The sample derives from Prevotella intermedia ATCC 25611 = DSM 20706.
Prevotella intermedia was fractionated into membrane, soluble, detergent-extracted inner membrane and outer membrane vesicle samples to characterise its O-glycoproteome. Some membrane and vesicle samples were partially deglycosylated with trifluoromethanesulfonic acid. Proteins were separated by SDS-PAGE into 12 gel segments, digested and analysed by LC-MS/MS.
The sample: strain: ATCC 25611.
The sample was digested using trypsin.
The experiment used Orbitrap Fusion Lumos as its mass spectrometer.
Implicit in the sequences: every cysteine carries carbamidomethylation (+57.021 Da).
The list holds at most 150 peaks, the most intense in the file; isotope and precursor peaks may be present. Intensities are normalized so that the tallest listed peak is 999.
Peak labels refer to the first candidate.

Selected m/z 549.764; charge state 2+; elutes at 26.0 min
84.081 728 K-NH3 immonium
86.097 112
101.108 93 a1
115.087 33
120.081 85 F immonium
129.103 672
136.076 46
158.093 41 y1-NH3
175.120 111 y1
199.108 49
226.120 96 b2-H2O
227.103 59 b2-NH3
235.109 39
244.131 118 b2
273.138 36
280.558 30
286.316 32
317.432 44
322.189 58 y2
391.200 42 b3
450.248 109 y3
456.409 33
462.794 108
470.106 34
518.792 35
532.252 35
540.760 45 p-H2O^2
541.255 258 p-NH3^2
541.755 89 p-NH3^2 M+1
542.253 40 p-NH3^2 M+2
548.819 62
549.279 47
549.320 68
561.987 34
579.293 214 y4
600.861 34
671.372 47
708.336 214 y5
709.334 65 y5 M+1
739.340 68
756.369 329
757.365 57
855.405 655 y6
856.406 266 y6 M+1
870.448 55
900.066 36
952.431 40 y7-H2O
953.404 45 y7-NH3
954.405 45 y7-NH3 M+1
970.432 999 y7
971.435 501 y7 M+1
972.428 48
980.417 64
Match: KDFEEQFR 99%
Explained intensity: 69% | Observed mass: 1097.513 Da